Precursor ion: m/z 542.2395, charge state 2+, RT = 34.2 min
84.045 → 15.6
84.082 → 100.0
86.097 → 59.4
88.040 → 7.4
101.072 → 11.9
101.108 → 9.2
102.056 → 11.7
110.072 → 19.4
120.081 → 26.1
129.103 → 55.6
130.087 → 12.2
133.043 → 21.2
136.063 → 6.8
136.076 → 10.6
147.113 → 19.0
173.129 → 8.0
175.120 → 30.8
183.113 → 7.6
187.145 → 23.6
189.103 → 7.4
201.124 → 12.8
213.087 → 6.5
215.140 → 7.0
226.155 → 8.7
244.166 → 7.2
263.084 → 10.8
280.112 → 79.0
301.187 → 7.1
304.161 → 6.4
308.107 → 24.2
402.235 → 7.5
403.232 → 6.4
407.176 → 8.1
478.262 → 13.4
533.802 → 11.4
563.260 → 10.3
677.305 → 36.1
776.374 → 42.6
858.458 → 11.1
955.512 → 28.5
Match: C(+57.02)FVNC(+57.02)VER
How sure: confident
Next best: none
Modified residues: carbamidomethylation on C1 and carbamidomethylation on C5
Calculated mass: 1082.4637 Da
Precursor mass error: +0.7 ppm
Intensity explained: 39%
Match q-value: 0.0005
From protein: Mitochondrial import inner membrane translocase subunit Tim8 A (TIMM8A, O60220)
Residues: 62-69
Organism: Homo sapiens
Measured neutral mass: 1082.464 Da
Residues whose order the peaks leave open: C1-F2
Matched peaks: 175.120 -> y(1)+ | 304.161 -> y(2)+ | 403.232 -> y(3)+ | 563.260 -> y(4)+ | 677.305 -> y(5)+ | 776.374 -> y(6)+ | 308.107 -> b(2)+ | 407.176 -> b(3)+ | 133.043 -> a(1)+ | 280.112 -> a(2)+ | 84.045 -> immonium E-H2O | 102.056 -> immonium E | 120.081 -> immonium F

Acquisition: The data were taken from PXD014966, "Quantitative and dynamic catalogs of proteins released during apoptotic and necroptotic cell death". Sample from Homo sapiens. Experimental condition: time: 1 h; method: label-free. The protein sample was treated with trypsin for digestion. The spectra were recorded with HCD fragmentation.